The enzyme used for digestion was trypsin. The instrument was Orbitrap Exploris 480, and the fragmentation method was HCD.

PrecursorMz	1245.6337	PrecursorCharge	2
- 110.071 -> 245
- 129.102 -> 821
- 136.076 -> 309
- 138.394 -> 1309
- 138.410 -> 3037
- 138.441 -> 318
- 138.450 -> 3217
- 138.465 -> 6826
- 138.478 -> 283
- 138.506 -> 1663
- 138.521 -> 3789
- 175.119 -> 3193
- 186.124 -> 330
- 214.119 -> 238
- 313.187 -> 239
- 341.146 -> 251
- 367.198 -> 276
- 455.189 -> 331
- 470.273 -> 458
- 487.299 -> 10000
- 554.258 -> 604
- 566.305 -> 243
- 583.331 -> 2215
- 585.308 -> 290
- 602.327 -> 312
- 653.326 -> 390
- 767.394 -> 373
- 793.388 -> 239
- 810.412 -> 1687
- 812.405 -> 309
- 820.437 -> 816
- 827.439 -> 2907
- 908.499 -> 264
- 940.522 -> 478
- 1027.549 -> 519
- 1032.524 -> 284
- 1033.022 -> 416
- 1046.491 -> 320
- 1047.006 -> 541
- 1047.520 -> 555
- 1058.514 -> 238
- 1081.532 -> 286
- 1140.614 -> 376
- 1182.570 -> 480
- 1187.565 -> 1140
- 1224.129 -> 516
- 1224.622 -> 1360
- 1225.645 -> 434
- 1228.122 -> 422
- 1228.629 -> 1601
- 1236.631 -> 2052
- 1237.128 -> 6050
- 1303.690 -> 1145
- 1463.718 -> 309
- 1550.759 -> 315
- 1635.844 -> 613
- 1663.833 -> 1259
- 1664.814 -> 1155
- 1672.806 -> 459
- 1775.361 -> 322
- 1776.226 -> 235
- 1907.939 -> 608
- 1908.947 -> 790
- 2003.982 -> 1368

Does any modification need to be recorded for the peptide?
No, none.

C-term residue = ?
Arginine (R)

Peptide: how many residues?
Residue count: 23.

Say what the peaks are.
175.119 (y1) | 487.299 (y4) | 602.327 (y5) | 827.439 (y7) | 940.522 (y8) | 1027.549 (y9) | 1303.690 (y11) | 1907.939 (y17) | 1032.524 (y18++) | 214.119 (b3) | 313.187 (b4) | 583.331 (b6) | 1058.514 (b11) | 1187.565 (b12) | 1463.718 (b14) | 1550.759 (b15) | 1663.833 (b16) | 2003.982 (b19) | 470.273 (y4-NH3) | 810.412 (y7-NH3) | 566.305 (b6-NH3) | 129.102 (a2) | 186.124 (a3) | 1635.844 (a16) | 1236.631 (precursor-H2O++) | 1237.128 (precursor-NH3++) | 341.146 (int PQD) | 455.189 (int PQDN) | 554.258 (int PQDNV) | 653.326 (int PQDNVV) | 136.076 (imm(Y)) | 1033.022 (y18++ isotope) | 1908.947 (y17 isotope)

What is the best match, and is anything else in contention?
GVGVNRPGCFAEYLSIPQDNVVR [almost certain, 99%]

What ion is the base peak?
The signal at m/z 487.299 is annotated y4: the last 4 residues (NVVR), charge 1+.

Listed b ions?
b3, b4, b6, b11, b12, b14, b15, b16 and b19.

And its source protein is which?
L-threonine 3-dehydrogenase (tdh, B2UMC7), residues 115 to 137.

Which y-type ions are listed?
y1, y4, y5, y7, y8, y9, y11, y17 and y18.